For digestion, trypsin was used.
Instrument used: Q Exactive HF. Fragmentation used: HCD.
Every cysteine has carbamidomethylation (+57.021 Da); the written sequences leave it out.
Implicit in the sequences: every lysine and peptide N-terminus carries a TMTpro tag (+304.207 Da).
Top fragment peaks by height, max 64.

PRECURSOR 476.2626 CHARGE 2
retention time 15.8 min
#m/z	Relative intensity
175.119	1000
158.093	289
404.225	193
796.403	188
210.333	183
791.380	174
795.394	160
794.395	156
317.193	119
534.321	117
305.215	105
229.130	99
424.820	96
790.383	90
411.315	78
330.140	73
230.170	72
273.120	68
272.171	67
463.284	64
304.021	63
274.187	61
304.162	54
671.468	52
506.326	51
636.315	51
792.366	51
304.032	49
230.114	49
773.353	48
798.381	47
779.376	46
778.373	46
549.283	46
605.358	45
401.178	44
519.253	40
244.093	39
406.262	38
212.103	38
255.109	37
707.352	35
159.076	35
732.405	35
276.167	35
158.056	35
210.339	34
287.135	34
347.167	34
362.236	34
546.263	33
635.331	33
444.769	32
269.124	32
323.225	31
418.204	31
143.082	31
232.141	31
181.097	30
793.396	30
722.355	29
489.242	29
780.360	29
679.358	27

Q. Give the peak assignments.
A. y1 +R at 175.12, y3 +GD at 347.17, y4 +A at 418.20, y5 +A at 489.24, y6 +G at 546.26, b1 +T at 406.26, b2 +G at 463.28, b3 +A at 534.32, b4 +A at 605.36, y1-NH3 at 158.09, y2-NH3 at 273.12, y3-NH3 at 330.14, y4-NH3 at 401.18, a3 at 506.33, internal AGD at 244.09, cleaved tag at 305.22

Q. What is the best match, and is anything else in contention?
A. TGAAGDR
Conf.: 0.99
Other possibilities: none close

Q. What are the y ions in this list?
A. y1, y3, y4, y5 and y6.

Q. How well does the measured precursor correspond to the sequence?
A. The m/z calculates to 476.2626, so the error is +0.1 ppm.